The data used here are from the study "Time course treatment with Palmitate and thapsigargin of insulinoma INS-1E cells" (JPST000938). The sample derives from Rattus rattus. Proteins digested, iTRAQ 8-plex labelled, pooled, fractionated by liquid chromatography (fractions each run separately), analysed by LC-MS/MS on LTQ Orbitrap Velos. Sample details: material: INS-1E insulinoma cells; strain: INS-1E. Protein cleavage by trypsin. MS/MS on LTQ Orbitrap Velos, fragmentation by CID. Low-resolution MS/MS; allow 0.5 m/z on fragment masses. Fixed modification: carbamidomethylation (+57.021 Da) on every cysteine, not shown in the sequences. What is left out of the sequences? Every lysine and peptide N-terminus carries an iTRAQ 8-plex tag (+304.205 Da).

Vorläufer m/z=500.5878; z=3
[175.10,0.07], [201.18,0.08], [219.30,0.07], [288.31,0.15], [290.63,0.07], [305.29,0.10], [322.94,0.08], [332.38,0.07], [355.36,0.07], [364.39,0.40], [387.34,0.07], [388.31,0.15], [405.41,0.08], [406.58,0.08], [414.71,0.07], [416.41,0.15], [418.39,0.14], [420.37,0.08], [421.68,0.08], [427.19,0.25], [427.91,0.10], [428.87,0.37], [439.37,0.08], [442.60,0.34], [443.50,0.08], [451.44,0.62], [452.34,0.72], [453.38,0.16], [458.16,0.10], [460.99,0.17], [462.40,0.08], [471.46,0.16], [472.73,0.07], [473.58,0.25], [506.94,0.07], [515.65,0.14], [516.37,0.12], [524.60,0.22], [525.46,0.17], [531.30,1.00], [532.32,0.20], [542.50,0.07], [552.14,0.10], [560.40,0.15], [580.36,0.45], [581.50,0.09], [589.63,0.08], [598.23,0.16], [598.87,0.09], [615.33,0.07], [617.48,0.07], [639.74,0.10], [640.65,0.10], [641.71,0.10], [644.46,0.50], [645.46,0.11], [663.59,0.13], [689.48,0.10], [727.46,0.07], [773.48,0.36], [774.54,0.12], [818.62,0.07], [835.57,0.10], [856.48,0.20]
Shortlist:
1) M(ox)QM(ox)EIDQLR	99%
PTMs: oxidation on M1 and oxidation on M3
Intensity explained: 51%
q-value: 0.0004
Precursor neutral mass: 1498.742 Da
Stretches of unproven order: none
Identified fragments:
[175.10,0.07] = y_1, [201.18,0.08] = unknown, [219.30,0.07] = unknown, [288.31,0.15] = y_2, [290.63,0.07] = unknown, [305.29,0.10] = unknown, [322.94,0.08] = y_5 2+, [332.38,0.07] = unknown, [355.36,0.07] = unknown, [364.39,0.40] = b_3 2+, [387.34,0.07] = y_6 2+, [388.31,0.15] = unknown, [405.41,0.08] = unknown, [406.58,0.08] = unknown, [414.71,0.07] = unknown, [416.41,0.15] = y_3, [418.39,0.14] = unknown, [420.37,0.08] = unknown, [421.68,0.08] = unknown, [427.19,0.25] = unknown, [427.91,0.10] = unknown, [428.87,0.37] = b_4 2+, [439.37,0.08] = unknown, [442.60,0.34] = unknown, [443.50,0.08] = unknown, [451.44,0.62] = unknown, [452.34,0.72] = b_1, [453.38,0.16] = b_1 isotope, [458.16,0.10] = unknown, [460.99,0.17] = y_7 2+, [462.40,0.08] = unknown, [471.46,0.16] = unknown, [472.73,0.07] = unknown, [473.58,0.25] = unknown, [506.94,0.07] = unknown, [515.65,0.14] = unknown, [516.37,0.12] = unknown, [524.60,0.22] = unknown, [525.46,0.17] = unknown, [531.30,1.00] = y_4, [532.32,0.20] = y_4 isotope, [542.50,0.07] = unknown, [552.14,0.10] = unknown, [560.40,0.15] = unknown, [580.36,0.45] = b_2, [581.50,0.09] = b_2 isotope, [589.63,0.08] = unknown, [598.23,0.16] = unknown, [598.87,0.09] = unknown, [615.33,0.07] = unknown, [617.48,0.07] = unknown, [639.74,0.10] = unknown, [640.65,0.10] = unknown, [641.71,0.10] = unknown, [644.46,0.50] = y_5, [645.46,0.11] = y_5 isotope, [663.59,0.13] = b_8 2+, [689.48,0.10] = unknown, [727.46,0.07] = b_3, [773.48,0.36] = y_6, [774.54,0.12] = y_6 isotope, [818.62,0.07] = unknown, [835.57,0.10] = unknown, [856.48,0.20] = b_4